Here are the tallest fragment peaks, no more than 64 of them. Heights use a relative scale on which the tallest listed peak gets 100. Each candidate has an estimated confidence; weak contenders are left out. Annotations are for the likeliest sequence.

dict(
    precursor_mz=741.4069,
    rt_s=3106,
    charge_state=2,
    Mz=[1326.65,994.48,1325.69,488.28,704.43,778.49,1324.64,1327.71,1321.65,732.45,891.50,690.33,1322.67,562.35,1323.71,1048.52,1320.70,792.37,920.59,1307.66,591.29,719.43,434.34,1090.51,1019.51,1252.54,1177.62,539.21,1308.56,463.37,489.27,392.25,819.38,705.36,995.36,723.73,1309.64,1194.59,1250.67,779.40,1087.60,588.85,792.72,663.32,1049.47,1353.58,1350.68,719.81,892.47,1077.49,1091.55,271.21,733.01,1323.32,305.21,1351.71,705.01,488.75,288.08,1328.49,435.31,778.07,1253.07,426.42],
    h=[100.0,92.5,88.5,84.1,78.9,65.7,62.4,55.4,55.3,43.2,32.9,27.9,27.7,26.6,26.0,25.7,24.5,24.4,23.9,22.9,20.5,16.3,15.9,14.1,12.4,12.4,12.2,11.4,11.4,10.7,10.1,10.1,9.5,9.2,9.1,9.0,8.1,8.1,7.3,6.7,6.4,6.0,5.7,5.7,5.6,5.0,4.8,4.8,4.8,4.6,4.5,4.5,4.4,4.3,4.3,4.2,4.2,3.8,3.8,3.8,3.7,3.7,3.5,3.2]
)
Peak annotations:
* 271.21 = y2-NH3
* 288.08 = y2
* 392.25 = b1
* 463.37 = b2
* 488.28 = y4
* 562.35 = b3
* 663.32 = b4
* 704.43 = y6
* 732.45 = precursor-H2O²⁺
* 778.49 = b5
* 779.40 = b5+i
* 819.38 = y7
* 920.59 = y8
* 994.48 = b7
* 995.36 = b7+i
* 1019.51 = y9
* 1077.49 = b8-H2O
* 1090.51 = y10
* 1091.55 = y10+i
* 1194.59 = b9
* 1307.66 = b10
* 1308.56 = b10+i
Candidate: [+304.2071]-SAVTDTDTVIR 99%
Modified residues: a TMTpro tag on the N-terminus | Formula: C56[13C]7H109N15[15N]2O23 | Calculated monoisotopic mass: 1480.8058 Da | Matched intensity: 42% | Source protein: Tryptophan--tRNA ligase (trpS, A0A291QEG7) | Measured neutral mass: 1480.799 Da | Residues whose order the peaks leave open: T6-D7, T8-V9

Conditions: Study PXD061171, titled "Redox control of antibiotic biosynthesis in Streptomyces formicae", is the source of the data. Biological source: Streptomyces formicae. Proteins were cut into peptides with trypsin. Instrument and fragmentation method: Orbitrap Eclipse, CID. Fragments were measured at unit resolution, so match them within 0.5 m/z.